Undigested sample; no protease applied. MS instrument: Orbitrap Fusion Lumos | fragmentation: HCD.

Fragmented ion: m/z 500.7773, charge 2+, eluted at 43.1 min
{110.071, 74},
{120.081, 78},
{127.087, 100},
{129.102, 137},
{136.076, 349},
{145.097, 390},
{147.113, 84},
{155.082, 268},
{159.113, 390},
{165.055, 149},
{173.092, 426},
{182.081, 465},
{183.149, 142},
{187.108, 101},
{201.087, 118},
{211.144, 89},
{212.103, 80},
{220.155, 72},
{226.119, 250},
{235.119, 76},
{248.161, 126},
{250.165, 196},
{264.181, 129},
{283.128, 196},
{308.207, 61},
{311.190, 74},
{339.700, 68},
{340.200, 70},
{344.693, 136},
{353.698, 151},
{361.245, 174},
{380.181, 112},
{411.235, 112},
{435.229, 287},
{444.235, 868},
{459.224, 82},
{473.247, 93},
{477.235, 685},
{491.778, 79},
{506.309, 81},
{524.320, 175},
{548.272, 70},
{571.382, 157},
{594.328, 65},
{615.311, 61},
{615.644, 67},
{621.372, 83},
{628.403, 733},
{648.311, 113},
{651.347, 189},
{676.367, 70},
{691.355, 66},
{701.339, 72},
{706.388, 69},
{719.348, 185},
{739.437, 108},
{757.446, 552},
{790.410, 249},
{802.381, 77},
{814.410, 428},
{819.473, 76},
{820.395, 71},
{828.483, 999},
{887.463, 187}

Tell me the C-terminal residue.
Tyrosine (Y)

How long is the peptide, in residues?
A total of 9 residues.

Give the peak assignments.
182.081 is y1, 283.128 is y2, 380.181 is y3, 477.235 is y4, 548.272 is y5, 676.367 is y6, 790.410 is y7, 887.463 is y8, 444.235 is y8++, 211.144 is b2, 524.320 is b5, 621.372 is b6, 311.190 is b6++, 819.473 is b8, 459.224 is y4-H2O, 435.229 is y8-H2O++, 506.309 is b5-H2O, 183.149 is a2, 340.200 is internal-PNK, 411.235 is internal-PNKA, 136.076 is imm(Y)

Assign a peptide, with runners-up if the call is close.
1. LPNKAPPTY	99%